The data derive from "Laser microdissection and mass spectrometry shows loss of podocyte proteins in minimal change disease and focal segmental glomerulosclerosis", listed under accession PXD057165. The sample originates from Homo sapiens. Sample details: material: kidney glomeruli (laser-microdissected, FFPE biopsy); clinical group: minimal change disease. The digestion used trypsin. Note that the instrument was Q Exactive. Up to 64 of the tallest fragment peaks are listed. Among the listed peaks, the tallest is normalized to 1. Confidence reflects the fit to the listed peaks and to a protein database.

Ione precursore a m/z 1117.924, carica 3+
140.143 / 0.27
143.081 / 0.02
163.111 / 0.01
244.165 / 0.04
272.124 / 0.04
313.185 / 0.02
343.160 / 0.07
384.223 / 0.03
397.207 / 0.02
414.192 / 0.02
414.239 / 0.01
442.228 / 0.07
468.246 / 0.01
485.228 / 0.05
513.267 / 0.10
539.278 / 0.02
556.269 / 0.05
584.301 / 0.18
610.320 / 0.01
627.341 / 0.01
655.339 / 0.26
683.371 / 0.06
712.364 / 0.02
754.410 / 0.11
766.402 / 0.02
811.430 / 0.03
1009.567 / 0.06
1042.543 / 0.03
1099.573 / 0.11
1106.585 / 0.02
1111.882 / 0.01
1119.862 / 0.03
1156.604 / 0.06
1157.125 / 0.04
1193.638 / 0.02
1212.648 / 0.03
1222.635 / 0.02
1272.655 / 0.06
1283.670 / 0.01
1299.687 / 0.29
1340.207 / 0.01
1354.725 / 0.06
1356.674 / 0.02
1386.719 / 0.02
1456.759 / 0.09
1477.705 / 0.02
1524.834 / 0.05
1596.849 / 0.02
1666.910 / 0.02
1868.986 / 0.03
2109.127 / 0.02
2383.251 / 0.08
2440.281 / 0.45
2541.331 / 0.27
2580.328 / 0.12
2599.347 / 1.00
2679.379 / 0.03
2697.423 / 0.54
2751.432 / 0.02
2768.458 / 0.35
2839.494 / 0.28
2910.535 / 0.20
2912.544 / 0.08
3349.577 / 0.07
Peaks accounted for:
- 1042.543: y9
- 1099.573: y10
- 1212.648: y11
- 1354.725: y13
- 1524.834: y15
- 1666.910: y17
- 1868.986: y19
- 1156.604: y24 2+
- 2383.251: y25
- 2440.281: y26
- 2541.331: y27
- 1299.687: y28 2+
- 2697.423: y29
- 2768.458: y30
- 2839.494: y31
- 2910.535: y32
- 143.081: b2
- 272.124: b3
- 343.160: b4
- 442.228: b5
- 513.267: b6
- 584.301: b7
- 655.339: b8
- 754.410: b9
- 811.430: b10
- 2580.328: y28-H2O
- 1340.207: y29-H2O 2+
- 2751.432: y30-NH3
- 627.341: a8
- 313.185: int. AVAA
Possible peptides:
1. AAEAVAAAVGTGATTAAVMAAAGIAAIGPAKELEAER	very strong, 99%
Modified residues: none; Chemical formula: C143H243N41O49S; Bond coverage: 19 of 36; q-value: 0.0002; Species: Homo sapiens